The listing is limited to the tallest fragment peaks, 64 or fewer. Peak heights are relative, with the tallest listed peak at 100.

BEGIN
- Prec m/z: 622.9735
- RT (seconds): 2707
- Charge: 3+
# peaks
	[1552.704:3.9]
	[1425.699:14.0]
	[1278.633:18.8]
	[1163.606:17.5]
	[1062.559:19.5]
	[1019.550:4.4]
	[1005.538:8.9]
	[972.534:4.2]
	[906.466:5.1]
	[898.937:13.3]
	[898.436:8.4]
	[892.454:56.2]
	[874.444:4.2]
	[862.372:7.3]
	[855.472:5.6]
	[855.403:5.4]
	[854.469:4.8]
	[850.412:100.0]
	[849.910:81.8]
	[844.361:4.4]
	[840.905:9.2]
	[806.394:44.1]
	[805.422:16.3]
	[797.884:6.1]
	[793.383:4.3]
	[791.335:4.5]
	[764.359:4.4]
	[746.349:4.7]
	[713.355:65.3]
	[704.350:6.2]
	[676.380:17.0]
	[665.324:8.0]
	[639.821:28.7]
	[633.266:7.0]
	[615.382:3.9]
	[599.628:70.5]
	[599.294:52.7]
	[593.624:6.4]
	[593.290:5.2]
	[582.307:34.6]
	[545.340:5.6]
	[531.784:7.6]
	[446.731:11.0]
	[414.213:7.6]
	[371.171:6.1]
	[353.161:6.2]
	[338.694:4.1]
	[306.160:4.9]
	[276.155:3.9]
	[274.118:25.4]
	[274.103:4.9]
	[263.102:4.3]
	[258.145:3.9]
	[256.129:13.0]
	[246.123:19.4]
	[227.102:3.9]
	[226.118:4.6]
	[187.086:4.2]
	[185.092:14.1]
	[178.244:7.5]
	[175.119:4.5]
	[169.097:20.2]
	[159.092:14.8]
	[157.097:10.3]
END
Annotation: 850.412 -> y14++ isotope | 849.910 -> y14++ | 599.628 -> y15+++ isotope | 713.355 -> y12++ | 892.454 -> y7+ | 599.294 -> y15+++ | 806.394 -> y13++ | 582.307 -> y10++ | 639.821 -> y11++ | 274.118 -> internal-SW | 169.097 -> b2+ | 1062.559 -> y9+ | 246.123 -> internal-SW-CO | 1278.633 -> y11+ | 1163.606 -> y10+ | 676.380 -> y5+ | 805.422 -> y6+ | 159.092 -> imm. W | 185.092 -> internal-PS | 1425.699 -> y12+ | 898.937 -> y15++ isotope | 256.129 -> b3+ | 446.731 -> y7++ | 157.097 -> internal-PS-CO | 840.905 -> y14-H2O++ | 1005.538 -> y8+ | 898.436 -> y15++ | 531.784 -> y9++ | 862.372 -> b8+ | 633.266 -> internal-PSWFD | 704.350 -> y12-H2O++ | 353.161 -> internal-PSW-H2O | 371.171 -> internal-PSW | 797.884 -> y13-NH3++ | 545.340 -> y4+ | 274.103 -> internal-DTG | 844.361 -> b8-H2O+ | 263.102 -> internal-FD | 874.444 -> y7-H2O+ | 338.694 -> y5++ | 276.155 -> y2+ | 258.145 -> y2-H2O+
Top candidate: APSWFDTGLSEMRLEK [high, 99%]
Mods: none
Formula: C83H127N21O26S
Cleavages seen: 13 of 15
From protein: Alpha-crystallin B chain (CRYAB, P02511)
Location: 57-72
Species: Homo sapiens
Precursor neutral mass: 1865.899 Da
Order taken from the database: R13-L14, E15-K16

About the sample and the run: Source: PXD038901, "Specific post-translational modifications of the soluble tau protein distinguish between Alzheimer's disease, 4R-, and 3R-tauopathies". Species of origin: Homo sapiens. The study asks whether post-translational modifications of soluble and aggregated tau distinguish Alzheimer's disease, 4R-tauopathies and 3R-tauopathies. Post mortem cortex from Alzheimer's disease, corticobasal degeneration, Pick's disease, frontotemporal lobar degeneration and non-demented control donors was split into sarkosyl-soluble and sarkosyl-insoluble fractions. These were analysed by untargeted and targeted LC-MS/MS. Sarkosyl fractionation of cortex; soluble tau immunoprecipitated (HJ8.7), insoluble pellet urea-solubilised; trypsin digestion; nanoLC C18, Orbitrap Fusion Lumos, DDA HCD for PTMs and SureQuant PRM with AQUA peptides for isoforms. Sample details: material: post mortem brain cortex. The proteins had been digested by trypsin. MS instrument: Orbitrap Fusion Lumos | fragmentation: HCD.